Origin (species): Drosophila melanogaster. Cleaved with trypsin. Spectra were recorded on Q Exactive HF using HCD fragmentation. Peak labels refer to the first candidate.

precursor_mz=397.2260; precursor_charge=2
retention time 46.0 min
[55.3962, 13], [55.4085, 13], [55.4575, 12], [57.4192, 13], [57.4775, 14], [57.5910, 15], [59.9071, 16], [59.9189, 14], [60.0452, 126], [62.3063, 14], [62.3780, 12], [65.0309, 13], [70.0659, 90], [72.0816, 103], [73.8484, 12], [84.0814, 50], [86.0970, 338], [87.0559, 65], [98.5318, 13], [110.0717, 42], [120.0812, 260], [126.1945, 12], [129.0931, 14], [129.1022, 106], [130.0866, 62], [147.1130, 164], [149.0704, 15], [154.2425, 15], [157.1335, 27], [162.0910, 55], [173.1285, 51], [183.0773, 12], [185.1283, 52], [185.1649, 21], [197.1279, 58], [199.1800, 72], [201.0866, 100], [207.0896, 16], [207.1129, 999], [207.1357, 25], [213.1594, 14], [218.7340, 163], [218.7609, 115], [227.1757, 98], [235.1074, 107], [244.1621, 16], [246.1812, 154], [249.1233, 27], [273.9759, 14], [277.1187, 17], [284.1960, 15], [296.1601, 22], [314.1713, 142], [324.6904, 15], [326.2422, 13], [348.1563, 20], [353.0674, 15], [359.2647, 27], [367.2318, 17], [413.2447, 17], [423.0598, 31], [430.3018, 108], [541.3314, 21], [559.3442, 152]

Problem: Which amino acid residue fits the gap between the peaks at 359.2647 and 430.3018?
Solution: They sit 71.0371 apart, and that matches alanine (A) (residue mass 71.0371).

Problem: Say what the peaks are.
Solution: y1 +K at 147.1130; y2 +V at 246.1812; y3 +L at 359.2647; y4 +A at 430.3018; y5 +E at 559.3442; b2 +SF at 235.1074; y1-H2O at 129.1022; y1-NH3 at 130.0866; y5-H2O at 541.3314; a1 at 60.0452; a2 at 207.1129; AL-CO internal at 157.1335; EA-H2O internal at 183.0773; AL internal at 185.1283; LV-CO internal at 185.1649; EA internal at 201.0866; LV internal at 213.1594; FE-CO internal at 249.1233; FE internal at 277.1187; ALV internal at 284.1960; EAL-H2O internal at 296.1601; EAL internal at 314.1713; FEA internal at 348.1563; imm V at 72.0816; imm K-NH3 at 84.0814; imm L/I at 86.0970; imm F at 120.0812

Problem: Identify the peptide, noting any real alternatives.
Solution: SFEALVK, 98%